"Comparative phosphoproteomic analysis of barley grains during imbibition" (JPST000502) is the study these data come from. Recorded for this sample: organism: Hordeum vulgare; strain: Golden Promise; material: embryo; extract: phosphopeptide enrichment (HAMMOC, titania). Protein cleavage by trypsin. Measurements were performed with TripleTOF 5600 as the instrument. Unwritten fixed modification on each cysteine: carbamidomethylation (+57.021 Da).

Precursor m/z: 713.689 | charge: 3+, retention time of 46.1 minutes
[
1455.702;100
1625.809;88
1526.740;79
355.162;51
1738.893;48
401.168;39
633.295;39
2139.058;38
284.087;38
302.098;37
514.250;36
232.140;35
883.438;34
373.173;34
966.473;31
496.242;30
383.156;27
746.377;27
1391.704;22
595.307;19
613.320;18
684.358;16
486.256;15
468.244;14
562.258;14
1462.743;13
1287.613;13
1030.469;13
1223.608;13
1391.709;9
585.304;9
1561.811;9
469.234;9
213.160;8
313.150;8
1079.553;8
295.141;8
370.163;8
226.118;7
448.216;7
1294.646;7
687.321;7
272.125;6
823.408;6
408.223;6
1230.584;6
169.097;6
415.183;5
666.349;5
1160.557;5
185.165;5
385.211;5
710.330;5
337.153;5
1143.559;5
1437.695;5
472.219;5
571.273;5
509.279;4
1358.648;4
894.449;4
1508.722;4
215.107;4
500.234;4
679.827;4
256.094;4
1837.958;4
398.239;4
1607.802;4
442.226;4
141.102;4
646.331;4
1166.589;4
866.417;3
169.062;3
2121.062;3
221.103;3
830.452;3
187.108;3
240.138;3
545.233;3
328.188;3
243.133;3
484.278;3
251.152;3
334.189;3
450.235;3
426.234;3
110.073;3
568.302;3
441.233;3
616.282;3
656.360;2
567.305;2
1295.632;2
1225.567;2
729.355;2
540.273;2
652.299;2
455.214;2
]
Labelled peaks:
232.140: y2
448.216: y4
562.258: y5
633.295: y6
746.377: y7
883.438: y8
442.226: y8(2+)
1030.469: y9
1143.559: y10
1230.584: y11
1287.613: y12
1358.648: y13
679.827: y13(2+)
1455.702: y14
1526.740: y15
1625.809: y16
1738.893: y17
1837.958: y18
302.098: b3
401.168: b4
514.250: b5
613.320: b6
684.358: b7
545.233: y5-NH3
729.355: y7-NH3
866.417: y8-NH3
966.473: y9-CH4SO
1079.553: y10-CH4SO
1166.589: y11-CH4SO
1223.608: y12-CH4SO
1294.646: y13-CH4SO
1391.704: y14-CH4SO
1437.695: y14-H2O
1462.743: y15-CH4SO
1508.722: y15-H2O
1561.811: y16-CH4SO
1607.802: y16-H2O
169.062: b2-H2O
284.087: b3-H2O
383.156: b4-H2O
496.242: b5-H2O
595.307: b6-H2O
666.349: b7-H2O
373.173: a4
486.256: a5
656.360: a7
2139.058: precursor
141.102: internal AP-CO
169.097: internal AP
185.165: internal VI-CO
213.160: internal VI
226.118: internal PAG
251.152: internal HL
272.125: internal GDV
313.150: internal PAGS
328.188: internal DVI
385.211: internal GDVI
426.234: internal PAGSI
110.073: Imm-H
Peptide call: EGDVIVAPAGSIM[Oxidation]HLANTDGR (99%)
PTMs: oxidation on M13
Elemental formula: C89H147N27O32S
Calculated monoisotopic mass: 2138.0426 Da
Cleavages seen: 16 of 20
Measured neutral mass: 2138.045 Da